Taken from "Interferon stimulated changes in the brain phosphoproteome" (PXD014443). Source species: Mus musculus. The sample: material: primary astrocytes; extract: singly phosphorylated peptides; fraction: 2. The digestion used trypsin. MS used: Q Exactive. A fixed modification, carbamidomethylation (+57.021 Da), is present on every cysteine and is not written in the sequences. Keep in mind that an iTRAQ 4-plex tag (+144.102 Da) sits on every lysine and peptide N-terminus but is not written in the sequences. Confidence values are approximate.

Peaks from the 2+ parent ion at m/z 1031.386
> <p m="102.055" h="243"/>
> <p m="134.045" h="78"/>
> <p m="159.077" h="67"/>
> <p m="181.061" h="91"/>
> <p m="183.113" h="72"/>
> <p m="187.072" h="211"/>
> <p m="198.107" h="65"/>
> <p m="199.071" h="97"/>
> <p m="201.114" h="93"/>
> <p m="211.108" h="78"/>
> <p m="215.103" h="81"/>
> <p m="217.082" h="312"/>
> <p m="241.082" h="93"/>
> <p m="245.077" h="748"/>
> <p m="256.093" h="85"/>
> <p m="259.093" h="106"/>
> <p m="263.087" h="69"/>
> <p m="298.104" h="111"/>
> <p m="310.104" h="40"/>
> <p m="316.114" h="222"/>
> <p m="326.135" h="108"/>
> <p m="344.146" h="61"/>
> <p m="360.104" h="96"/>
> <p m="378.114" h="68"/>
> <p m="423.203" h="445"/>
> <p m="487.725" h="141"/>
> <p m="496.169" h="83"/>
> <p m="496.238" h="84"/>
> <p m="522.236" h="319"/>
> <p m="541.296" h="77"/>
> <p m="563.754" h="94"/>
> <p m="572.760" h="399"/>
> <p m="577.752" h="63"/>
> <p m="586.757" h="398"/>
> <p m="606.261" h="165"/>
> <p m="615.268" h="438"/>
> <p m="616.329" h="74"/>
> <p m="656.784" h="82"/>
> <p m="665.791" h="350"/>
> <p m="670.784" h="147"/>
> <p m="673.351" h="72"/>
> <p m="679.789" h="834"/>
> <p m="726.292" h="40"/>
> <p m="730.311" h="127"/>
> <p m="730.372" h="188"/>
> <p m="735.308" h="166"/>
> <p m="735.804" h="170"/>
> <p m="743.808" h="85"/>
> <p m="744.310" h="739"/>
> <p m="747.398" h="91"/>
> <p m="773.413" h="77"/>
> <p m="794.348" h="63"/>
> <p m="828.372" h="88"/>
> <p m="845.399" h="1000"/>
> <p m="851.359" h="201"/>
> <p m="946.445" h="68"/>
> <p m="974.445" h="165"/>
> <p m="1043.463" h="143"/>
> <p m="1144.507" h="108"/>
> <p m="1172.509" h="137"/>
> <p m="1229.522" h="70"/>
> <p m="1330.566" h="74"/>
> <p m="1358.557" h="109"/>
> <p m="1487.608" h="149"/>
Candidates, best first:
- RGGGSGGGDES[Phospho]EGEEVDED (secure, 99%)
Mods: phosphorylation on S11
Molecular formula: C72[13C]3H117N23[15N]O42P
Source protein: Transcriptional regulator protein Pur-beta (Purb, O35295)
Annotated peaks: y1 134.045; y2 263.087; y3 378.114; b6 616.329; b7 673.351; b8 730.372; b9 845.399; b9 2+ 423.203; b10 974.445; b10 2+ 487.725; y2-H2O 245.077; y3-H2O 360.104; b5-H2O 541.296; b9-NH3 828.372; b11-H3PO4 1043.463; b11-H3PO4 2+ 522.236; b12-H3PO4 1172.509; b12-H3PO4 2+ 586.757; b13-H3PO4 1229.522; b13-H3PO4 2+ 615.268; b14-H3PO4 2+ 679.789; b15-H3PO4 1487.608; b15-H3PO4 2+ 744.310; b17-H3PO4 2+ 851.359; a10 946.445; int(EG-CO) 159.077; int(EG) 187.072; int(VD) 215.103; int(EE-H2O) 241.082; int(EE) 259.093; int(EGE-H2O) 298.104; int(EGE) 316.114; int(EVD-H2O) 326.135; int(EVD) 344.146; immonium E 102.055